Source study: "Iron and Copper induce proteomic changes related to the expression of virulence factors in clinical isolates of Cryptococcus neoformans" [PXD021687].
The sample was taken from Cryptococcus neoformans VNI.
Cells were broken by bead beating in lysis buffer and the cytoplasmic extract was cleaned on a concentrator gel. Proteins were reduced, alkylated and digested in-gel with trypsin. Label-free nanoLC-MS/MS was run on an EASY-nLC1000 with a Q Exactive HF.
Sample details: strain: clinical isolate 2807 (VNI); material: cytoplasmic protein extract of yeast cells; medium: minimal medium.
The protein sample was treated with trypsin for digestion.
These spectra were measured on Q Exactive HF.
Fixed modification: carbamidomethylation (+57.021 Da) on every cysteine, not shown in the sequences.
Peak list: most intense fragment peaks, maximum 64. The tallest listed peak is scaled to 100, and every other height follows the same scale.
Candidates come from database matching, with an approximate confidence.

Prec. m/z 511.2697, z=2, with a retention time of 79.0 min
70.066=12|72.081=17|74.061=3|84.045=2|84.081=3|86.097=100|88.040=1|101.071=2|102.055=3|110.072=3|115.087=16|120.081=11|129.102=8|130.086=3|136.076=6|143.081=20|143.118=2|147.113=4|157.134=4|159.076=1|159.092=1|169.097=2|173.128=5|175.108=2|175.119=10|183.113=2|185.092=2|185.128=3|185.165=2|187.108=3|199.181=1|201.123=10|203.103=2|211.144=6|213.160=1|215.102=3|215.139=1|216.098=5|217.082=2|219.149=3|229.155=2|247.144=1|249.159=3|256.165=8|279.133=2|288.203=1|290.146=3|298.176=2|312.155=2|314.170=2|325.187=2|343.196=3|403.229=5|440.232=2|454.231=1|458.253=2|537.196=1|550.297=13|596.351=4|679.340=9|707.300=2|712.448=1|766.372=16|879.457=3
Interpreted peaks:
175.119 → y1
290.146 → y2
403.229 → y3
550.297 → y4
679.340 → y5
766.372 → y6
879.457 → y7
440.232 → y7^2
143.081 → b2
256.165 → b3
343.196 → b4
325.187 → b4-18
454.231 → b5-18
115.087 → a2
157.134 → int(AL-28)
173.128 → int(LS-28)
183.113 → int(LS-18)
185.128 → int(AL)
201.123 → int(LS)
217.082 → int(SE)
84.045 → immonium E-18
86.097 → immonium L/I
88.040 → immonium D
102.055 → immonium E
120.081 → immonium F
Ranked matches:
  AALSEFLDR | 0.99
Elemental formula: C45H72N12O15
Calculated monoisotopic mass: 1020.5240 Da
Mass error: +0.8 ppm
Backbone bonds with an ion: 7 of 8
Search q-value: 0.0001
Species: Cryptococcus neoformans
Order taken from the database: none